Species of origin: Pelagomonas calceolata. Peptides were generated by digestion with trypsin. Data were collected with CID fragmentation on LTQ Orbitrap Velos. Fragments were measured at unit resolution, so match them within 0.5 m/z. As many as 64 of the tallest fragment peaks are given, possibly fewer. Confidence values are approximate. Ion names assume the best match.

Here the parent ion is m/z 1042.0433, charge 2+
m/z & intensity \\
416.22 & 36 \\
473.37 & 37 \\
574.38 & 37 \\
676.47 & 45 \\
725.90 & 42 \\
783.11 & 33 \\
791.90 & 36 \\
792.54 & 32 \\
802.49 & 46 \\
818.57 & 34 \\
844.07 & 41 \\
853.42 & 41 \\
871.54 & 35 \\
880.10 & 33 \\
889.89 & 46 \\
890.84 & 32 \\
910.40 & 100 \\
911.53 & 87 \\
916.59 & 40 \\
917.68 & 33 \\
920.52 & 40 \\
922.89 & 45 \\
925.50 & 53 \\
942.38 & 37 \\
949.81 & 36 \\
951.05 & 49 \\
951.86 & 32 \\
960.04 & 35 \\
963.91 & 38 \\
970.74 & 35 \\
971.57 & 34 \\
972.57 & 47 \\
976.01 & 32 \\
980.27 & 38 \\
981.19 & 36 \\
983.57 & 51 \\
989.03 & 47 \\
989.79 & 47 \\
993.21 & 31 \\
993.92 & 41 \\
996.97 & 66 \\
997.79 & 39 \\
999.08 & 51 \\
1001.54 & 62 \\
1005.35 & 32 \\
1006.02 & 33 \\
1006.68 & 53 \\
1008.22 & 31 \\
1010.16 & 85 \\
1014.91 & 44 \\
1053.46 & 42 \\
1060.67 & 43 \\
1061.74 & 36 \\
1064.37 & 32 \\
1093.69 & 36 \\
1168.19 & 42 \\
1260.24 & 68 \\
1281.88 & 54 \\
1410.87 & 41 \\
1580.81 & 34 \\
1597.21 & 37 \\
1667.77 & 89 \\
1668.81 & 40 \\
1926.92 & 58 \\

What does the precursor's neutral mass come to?
2082.072 Da, found by subtracting 1.00728 from the m/z and multiplying the difference by 2.

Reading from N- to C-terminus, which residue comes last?
R = arginine.

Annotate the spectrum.
416.22 is b2, 574.38 is b4, 802.49 is b6, 871.54 is b7-H2O, 1093.69 is y9, 1281.88 is y11, 1410.87 is y12, 1597.21 is y14, 1667.77 is y15, 1668.81 is y15 iso1

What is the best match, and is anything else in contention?
[TMT6plex]-ADASVESTISSFEELLR
Assignment confidence: 0.99

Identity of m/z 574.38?
Ion: b4. m/z: 574.38. Corresponds to the first 4 residues (ADAS), charge 1+.

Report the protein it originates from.
DUF676 domain-containing protein (PECAL_4P20770, A0A8J2WP39), residues 220 to 236.

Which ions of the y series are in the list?
y9, y11, y12, y14 and y15.

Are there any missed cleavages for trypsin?
No missed cleavages.